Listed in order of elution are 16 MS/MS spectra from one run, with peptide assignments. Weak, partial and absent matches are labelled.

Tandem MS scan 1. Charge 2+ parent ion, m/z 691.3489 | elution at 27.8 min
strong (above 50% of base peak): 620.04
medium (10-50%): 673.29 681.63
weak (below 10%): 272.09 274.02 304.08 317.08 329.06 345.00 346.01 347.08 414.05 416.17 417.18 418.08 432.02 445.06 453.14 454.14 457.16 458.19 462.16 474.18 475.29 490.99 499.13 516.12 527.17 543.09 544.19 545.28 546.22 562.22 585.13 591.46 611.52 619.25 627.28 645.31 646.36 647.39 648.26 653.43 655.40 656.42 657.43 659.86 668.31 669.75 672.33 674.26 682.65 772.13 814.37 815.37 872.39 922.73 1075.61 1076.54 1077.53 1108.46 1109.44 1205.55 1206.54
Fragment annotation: y7 814.37 | y12^2+ 620.04 | y13^2+ 655.40 | precursor-18^2+ 681.63 | y7 13C 815.37
Candidate: AAPGGNVTQMHAAR as its M+1 isotope (confidence 99%)
Mods: none
Formula: C56H93N21O18S
Matched intensity: 41%
Cleavages seen: 3 of 13

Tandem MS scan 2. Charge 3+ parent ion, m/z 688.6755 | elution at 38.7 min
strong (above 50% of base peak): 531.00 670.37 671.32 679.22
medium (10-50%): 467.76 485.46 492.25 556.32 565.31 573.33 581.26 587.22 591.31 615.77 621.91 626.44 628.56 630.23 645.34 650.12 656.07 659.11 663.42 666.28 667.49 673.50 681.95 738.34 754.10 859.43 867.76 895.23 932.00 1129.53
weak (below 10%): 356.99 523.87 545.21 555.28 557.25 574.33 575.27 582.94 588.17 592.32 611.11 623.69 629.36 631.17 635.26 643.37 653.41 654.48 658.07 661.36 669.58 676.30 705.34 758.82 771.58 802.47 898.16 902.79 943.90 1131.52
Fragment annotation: y6 738.34 | y8^2+ 467.76 | y12^2+ 661.36 | y14^2+ 754.10 | y17^2+ 932.00 | y17^3+ 621.91 | b11 1129.53 | b11^2+ 565.31 | b13^2+ 663.42 | b11-18^2+ 556.32
Candidate: TVQDLANKSGDPVYEGDVR as its M+1 isotope (confidence 99%)
Mods: none
Formula: C87H139N25O33
Matched intensity: 15%
Cleavages seen: 5 of 18

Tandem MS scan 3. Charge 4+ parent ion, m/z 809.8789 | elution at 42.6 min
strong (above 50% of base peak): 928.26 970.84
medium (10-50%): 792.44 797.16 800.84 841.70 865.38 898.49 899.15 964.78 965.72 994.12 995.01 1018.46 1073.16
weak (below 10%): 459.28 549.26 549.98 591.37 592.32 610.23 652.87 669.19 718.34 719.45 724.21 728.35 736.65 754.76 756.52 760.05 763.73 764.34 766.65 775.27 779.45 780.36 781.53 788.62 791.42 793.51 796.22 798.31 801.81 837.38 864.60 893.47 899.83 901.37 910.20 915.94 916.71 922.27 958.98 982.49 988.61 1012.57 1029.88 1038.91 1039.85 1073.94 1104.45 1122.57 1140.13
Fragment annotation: y6 775.27 | y21^2+ 1140.13 | y23^3+ 841.70 | y24^3+ 865.38 | y25^3+ 899.15 | y26^3+ 928.26 | y27^3+ 970.84 | y28^3+ 994.12
Candidate: ANAAQSTADQAMSTANSANQKAEEAN[Deamidated]EKVER (confidence 15%) or ANAAQSTADQAMSTAN[Deamidated]SANQKAEEANEKVER (confidence 15%) or ANAAQSTADQAMSTANSAN[Deamidated]QKAEEANEKVER (confidence 10%) or ANAAQSTADQAMSTANSANQ[Deamidated]KAEEANEKVER (confidence 10%)
The peaks do not settle the modification site.

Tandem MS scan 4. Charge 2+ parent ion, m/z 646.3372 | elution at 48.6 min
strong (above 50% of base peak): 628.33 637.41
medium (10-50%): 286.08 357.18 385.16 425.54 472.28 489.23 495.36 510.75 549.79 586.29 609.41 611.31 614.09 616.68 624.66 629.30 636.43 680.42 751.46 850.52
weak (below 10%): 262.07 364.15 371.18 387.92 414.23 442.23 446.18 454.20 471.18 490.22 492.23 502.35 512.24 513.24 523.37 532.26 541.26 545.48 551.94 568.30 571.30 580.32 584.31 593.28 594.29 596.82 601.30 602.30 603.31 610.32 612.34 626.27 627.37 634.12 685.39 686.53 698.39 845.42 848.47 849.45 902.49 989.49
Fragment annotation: y3 425.54 | y4 512.24 | y5 611.31 | y6 698.39 | y7 845.42 | y8 902.49 | y9 989.49 | b5 446.18 | b6 593.28 | b7 680.42 | y5-17 594.29 | b4-18 371.18 | b9-18 848.47 | a8 751.46 | y9^2+ or y4-17 495.36 | b9-18 13C 849.45
Candidate: MGLSGFSVSHLR as its M+1 isotope (confidence 99%)
Mods: none
Formula: C56H91N17O16S
Matched intensity: 22%
Cleavages seen: 7 of 11

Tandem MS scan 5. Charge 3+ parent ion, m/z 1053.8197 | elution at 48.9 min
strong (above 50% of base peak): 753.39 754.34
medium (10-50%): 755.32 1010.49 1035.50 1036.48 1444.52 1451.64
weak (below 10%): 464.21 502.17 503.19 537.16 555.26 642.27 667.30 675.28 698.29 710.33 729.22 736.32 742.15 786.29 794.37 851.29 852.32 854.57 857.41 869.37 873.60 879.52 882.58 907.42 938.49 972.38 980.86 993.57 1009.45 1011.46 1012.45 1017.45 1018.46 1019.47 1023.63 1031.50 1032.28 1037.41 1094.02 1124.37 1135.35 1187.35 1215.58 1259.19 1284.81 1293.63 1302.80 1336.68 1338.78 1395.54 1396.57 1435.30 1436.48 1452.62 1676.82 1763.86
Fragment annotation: y5 555.26 | y6 642.27 | y7 729.22 | y8 786.29 | y9 857.41 | y10 972.38 | y11 1135.35 | y13 1395.54 | y13^2+ 698.29 | y16^2+ 854.57 | b12 1336.68 | b13 1451.64 | b15 1676.82 | b16 1763.86 | b19^2+ 1094.02 | b22^2+ 1215.58 | b23^2+ 1259.19 | b24^2+ 1302.80 | b27^2+ 1444.52 | y5-18 537.16 | b16^2+ or y24^3+ 882.58 | y13 13C 1396.57 | b13 13C 1452.62
Candidate: IVTEAHPDPTQFDPQSPYYDAGSSPADPR as its M+1 isotope (confidence 90%)
Mods: none
Formula: C139H200N36O49
Matched intensity: 25%
Cleavages seen: 12 of 28

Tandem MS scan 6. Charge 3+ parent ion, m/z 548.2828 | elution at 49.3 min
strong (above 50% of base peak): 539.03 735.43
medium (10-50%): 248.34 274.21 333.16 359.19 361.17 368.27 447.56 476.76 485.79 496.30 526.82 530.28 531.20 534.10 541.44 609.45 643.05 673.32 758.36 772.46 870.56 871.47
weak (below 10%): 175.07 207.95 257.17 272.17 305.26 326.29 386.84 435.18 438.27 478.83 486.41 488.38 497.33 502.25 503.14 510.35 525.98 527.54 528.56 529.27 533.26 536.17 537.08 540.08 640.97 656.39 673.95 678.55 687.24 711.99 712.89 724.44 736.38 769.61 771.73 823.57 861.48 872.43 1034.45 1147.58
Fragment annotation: y1 175.07 | y3 359.19 | y4 496.30 | y5 609.45 | y5^2+ 305.26 | y6 772.46 | y6^2+ 386.84 | y8^2+ 478.83 | y11^3+ 438.27 | y12^3+ 476.76 | b6 687.24 | b7 758.36 | b8 871.47 | b9 1034.45 | b10 1147.58 | b11^2+ 643.05 | b12^2+ 678.55 | a5 530.28 | y4 13C 497.33 | b8 13C 872.43
Candidate: [Carbamyl]-GDDRAEALYLHALR (confidence 50%)

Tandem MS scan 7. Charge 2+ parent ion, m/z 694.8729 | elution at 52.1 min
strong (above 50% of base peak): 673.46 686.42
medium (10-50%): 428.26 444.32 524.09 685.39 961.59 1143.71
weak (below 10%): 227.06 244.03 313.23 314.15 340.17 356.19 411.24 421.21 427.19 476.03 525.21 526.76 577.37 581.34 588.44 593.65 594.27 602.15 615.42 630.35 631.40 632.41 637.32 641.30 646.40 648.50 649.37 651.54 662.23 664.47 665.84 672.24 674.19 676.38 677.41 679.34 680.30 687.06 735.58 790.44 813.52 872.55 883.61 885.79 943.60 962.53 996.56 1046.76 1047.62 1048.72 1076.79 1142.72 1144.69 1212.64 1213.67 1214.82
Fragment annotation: y5 577.37 | y6 648.50 | y7 735.58 | y9 961.59 | b2 313.23 | b3 428.26 | b8 883.61 | b9 996.56 | b10 1143.71 | y6-17 631.40 | y9-18 943.60 | b3-17 411.24 | b5-17 637.32 | y9 13C 962.53 | b10 13C 1144.69
Candidate: [Carbamyl]-LRDPESAALFAR (confidence 85%)
Mods: carbamylation on the N-terminus
Formula: C60H97N19O19
Matched intensity: 20%
Cleavages seen: 8 of 11

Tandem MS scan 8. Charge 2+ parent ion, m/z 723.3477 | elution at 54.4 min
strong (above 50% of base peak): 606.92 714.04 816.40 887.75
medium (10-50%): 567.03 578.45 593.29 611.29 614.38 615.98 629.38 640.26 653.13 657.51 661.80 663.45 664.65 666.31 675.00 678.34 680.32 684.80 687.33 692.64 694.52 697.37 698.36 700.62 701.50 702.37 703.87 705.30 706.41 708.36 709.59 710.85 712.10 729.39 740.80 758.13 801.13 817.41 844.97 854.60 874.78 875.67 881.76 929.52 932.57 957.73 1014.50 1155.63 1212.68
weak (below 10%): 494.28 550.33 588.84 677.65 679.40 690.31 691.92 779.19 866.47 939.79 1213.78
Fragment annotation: y4 614.38 | y5 729.39 | y6 816.40 | y7 929.52 | y9 1155.63 | y9^2+ 578.45 | y10 1212.68 | y10^2+ 606.92 | y11^2+ 657.51 | b6 629.38 | b6-18 611.29 | b7-18 698.36 | precursor-18^2+ 714.04 | y6 13C 817.41 | y10 13C 1213.78
Candidate: MTGPELSDYLYR as its M+1 isotope (confidence 99%)
Mods: none
Formula: C64H97N15O21S
Matched intensity: 38%
Cleavages seen: 7 of 11

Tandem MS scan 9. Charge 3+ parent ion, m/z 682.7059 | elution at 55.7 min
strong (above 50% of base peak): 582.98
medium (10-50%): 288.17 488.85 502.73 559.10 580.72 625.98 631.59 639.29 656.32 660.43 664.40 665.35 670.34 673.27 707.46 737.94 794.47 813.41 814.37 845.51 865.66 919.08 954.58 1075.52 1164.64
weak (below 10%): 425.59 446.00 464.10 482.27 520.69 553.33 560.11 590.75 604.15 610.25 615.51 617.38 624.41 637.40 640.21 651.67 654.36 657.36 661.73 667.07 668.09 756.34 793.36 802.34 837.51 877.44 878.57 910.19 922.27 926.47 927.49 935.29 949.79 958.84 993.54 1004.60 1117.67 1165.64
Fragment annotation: y6 794.47 | y7 865.66 | y8 993.54 | y13^2+ 737.94 | y15^2+ 845.51 | y16^2+ 919.08 | y17^2+ 954.58 | b11^2+ 590.75 | y5-17 664.40 | b5-18 553.33 | b9-18^2+ 482.27
Candidate: HAFSQPVTLAQALTNYRK as its M+1 isotope (confidence 99%)
Mods: none
Formula: C92H145N27O26
Matched intensity: 20%
Cleavages seen: 7 of 17

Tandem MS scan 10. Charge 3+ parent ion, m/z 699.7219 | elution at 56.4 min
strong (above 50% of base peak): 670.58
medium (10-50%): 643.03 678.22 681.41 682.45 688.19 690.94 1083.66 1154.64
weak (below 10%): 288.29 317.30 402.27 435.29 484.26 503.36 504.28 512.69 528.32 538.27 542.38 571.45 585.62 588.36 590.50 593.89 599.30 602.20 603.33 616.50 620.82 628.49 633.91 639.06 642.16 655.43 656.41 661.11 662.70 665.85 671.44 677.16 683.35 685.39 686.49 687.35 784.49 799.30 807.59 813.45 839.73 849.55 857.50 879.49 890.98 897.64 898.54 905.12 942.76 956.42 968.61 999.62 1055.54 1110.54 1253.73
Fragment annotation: none
Candidate: none found

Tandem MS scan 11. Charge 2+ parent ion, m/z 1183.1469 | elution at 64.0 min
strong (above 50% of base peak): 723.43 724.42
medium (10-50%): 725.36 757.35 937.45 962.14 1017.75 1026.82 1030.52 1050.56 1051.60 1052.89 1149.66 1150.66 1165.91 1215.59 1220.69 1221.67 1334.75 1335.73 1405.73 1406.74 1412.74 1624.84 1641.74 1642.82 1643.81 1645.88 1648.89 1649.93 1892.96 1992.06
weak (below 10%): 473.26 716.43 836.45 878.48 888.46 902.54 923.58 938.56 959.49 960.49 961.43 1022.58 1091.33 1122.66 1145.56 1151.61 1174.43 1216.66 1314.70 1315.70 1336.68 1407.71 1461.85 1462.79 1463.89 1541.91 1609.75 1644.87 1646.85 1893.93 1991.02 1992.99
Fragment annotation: y4 473.26 | y7 716.43 | y9 902.54 | y10 959.49 | y11 1030.52 | y12 1145.56 | y13 1216.66 | y14 1315.70 | y19^2+ 962.14 | y20^2+ 1026.82 | y21^2+ 1091.33 | b8 937.45 | b9 1050.56 | b10 1149.66 | b11 1220.69 | b12 1335.73 | b13 1406.74 | b16 1649.93 | b19 1892.96 | b20 1992.06 | y20-18^2+ 1017.75 | b14-18^2+ 723.43 | b18-18^2+ 888.46 | a9 1022.58 | precursor-18^2+ 1174.43 | b8 13C 938.56 | y10 13C 960.49 | b11 13C 1221.67 | b12 13C 1336.68 | b13 13C 1407.71 | b19 13C 1893.93 | b20 13C 1992.99
Candidate: AIEEPLRQIVAN[Deamidated]AGGEGSVVLNK (confidence 90%) or AIEEPLRQ[Deamidated]IVANAGGEGSVVLNK (confidence 10%)
The peaks do not settle the modification site.
Mods: deamidation on N12
Formula: C102H173N29O35
Matched intensity: 51%
Cleavages seen: 13 of 22

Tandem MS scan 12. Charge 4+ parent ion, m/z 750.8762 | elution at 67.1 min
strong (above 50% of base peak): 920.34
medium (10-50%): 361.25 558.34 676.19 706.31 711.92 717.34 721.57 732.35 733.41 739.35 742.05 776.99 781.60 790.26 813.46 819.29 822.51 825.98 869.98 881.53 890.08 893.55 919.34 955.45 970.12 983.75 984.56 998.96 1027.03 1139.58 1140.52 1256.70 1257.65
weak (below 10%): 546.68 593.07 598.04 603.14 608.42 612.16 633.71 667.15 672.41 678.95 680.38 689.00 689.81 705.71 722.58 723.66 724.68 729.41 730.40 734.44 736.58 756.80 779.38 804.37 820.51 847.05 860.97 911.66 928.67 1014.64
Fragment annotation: y11^2+ 633.71 | y14^2+ 790.26 | y15^2+ 825.98 | y17^2+ 890.08 | y18^2+ 955.45 | y26^3+ 919.34 | b8 822.51 | y6-17 732.35 | b8-18 804.37
Candidate: SGTLPTHQIVGMGAAAELAVQ[Deamidated]SMESDSRR (confidence 20%) or SGTLPTHQIVGMGAAAELAVQSMESDSRR as its M+1 isotope (confidence 15%)

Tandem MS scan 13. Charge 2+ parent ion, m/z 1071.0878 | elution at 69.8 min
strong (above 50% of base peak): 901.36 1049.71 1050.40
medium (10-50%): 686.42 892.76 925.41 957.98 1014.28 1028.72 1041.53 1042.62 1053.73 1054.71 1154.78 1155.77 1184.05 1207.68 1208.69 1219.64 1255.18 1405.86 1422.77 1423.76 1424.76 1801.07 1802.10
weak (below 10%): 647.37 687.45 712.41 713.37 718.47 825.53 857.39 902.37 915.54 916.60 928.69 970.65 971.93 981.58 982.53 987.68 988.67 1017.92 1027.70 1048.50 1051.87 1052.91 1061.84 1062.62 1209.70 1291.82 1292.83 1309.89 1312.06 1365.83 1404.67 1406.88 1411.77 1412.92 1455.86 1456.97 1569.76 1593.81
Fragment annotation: y6 686.42 | y8 928.69 | y10 1154.78 | y11 1291.82 | y12 1405.86 | y16 1801.07 | y16^2+ 901.36 | y17^2+ 957.98 | y18^2+ 1014.28 | b9 987.68 | b13 1455.86 | b7-18 718.47 | b9-17 970.65 | b12-17 1309.89 | y6 13C 687.45 | b9 13C 988.67 | y10 13C 1155.77 | y11 13C 1292.83 | y12 13C 1406.88 | b13 13C 1456.97 | y16 13C 1802.10
Candidate: [Carbamyl]-AIIPANINHPELEPMIIGR (confidence 35%)

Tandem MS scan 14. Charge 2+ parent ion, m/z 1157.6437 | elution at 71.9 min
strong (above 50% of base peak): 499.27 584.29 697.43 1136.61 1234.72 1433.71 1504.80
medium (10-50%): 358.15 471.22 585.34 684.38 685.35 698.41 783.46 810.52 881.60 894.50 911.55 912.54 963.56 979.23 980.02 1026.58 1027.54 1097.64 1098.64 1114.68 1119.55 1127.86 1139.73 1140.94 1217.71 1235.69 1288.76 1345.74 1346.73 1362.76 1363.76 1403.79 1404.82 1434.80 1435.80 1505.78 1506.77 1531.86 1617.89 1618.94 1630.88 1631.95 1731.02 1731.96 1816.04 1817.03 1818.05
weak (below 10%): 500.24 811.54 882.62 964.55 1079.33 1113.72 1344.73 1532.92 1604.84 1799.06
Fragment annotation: y4 499.27 | y6 684.38 | y7 783.46 | y8 911.55 | y9 1026.58 | y10 1097.64 | y11 1234.72 | y12 1362.76 | y13 1433.71 | y14 1504.80 | y15 1617.89 | y16 1731.02 | y18^2+ 979.23 | y20^2+ 1079.33 | b3 358.15 | b4 471.22 | b5 584.29 | b6 697.43 | b7 810.52 | b8 881.60 | b11 1217.71 | b12 1288.76 | b13 1403.79 | b14 1531.86 | b15 1630.88 | b17 1816.04 | y8-17 894.50 | y12-18 1344.73 | y12-17 1345.74 | b17-17 1799.06 | y4 13C 500.24 | b5 13C 585.34 | y6 13C 685.35 | b6 13C 698.41 | b7 13C 811.54 | b8 13C 882.62 | y8 13C 912.54 | y9 13C 1027.54 | y10 13C 1098.64 | y11 13C 1235.69 | y12-17 13C 1346.73 | y12 13C 1363.76 | b13 13C 1404.82 | y13 13C 1434.80 | y14 13C 1505.78 | b14 13C 1532.92 | y15 13C 1618.94 | b15 13C 1631.95 | y16 13C 1731.96 | b17 13C 1817.03
Candidate: [Carbamyl]-NSILLLLAAQHADQVGQPQVR (confidence 90%)
Mods: carbamylation on the N-terminus
Formula: C100H168N32O31
Matched intensity: 81%
Cleavages seen: 15 of 20

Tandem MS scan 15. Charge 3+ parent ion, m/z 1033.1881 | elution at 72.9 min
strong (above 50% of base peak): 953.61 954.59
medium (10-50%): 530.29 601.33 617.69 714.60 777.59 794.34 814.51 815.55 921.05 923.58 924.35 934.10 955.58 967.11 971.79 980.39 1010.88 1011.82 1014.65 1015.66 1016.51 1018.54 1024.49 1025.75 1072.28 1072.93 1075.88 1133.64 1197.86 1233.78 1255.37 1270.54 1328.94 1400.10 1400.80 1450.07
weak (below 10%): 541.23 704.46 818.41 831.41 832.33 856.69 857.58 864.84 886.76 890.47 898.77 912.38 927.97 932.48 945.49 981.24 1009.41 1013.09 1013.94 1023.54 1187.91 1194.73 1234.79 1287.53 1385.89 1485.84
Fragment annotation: y8 953.61 | y9 1024.49 | y11 1194.73 | y24^2+ 1400.10 | b17^2+ 980.39 | b19^2+ 1072.28 | y4-17 541.23 | y8 13C 954.59
Candidate: IALPEYSNEVWHGYIEGLAPGQLYGYR as its M+2 isotope (confidence 40%) or IALPEYSN[Deamidated]EVWHGYIEGLAPGQLYGYR as its M+1 isotope (confidence 20%)
The 1 Da shift has two readings: isotope or deamidation.

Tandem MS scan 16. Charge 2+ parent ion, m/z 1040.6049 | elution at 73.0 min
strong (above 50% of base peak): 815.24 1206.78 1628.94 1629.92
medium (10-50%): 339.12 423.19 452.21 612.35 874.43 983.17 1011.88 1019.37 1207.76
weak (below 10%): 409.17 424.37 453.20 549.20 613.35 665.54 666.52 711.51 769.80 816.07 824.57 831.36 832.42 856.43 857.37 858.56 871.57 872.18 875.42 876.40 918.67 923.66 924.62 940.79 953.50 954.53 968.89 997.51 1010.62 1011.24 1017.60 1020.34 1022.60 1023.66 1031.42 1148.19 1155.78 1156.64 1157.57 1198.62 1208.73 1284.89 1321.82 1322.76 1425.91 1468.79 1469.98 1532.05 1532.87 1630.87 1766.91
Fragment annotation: y6 612.35 | y7 711.51 | y8 824.57 | y9 923.66 | y10 1022.60 | y12 1206.78 | y13 1321.82 | y15 1532.05 | y16 1628.94 | y16^2+ 815.24 | y17^2+ 871.57 | y19^2+ 968.89 | b3 339.12 | b4 452.21 | b5 549.20 | b8 874.43 | b11 1157.57 | b14 1468.79 | b8-18 856.43 | b8-17 857.37 | b9-18 953.50 | b4 13C 453.20 | y6 13C 613.35 | b8-17 13C 858.56 | b8 13C 875.42 | y9 13C 924.62 | y10 13C 1023.66 | y12 13C 1207.76 | y13 13C 1322.76 | b14 13C 1469.98 | y15 13C 1532.87 | y16 13C 1629.92
Candidate: [Carbamyl]-TGHLPPLDPSVVIVPAGIVR (confidence 85%)
Mods: carbamylation on the N-terminus
Formula: C95H158N26O26
Matched intensity: 74%
Cleavages seen: 11 of 19

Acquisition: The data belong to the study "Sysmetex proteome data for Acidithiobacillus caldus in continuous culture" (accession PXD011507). Species: Acidithiobacillus caldus. Reference proteome of the acidophilic sulfur-oxidising bacterium Acidithiobacillus caldus grown axenically in continuous culture, part of a biomining project studying planktonic and biofilm cells of single and mixed acidophile cultures on chalcopyrite. Recorded for this sample: strain: DSM 8584; genome: GCF_000175575.2; setting: axenic continuous culture, 38 °C; medium: Mackintosh basal salt medium with 5 mM potassium tetrathionate, pH 2.0. The digesting enzyme was trypsin. The mass spectrometer used was LTQ Orbitrap Elite, with CID as the fragmentation method. Expect fragment mass errors of up to 0.5 m/z.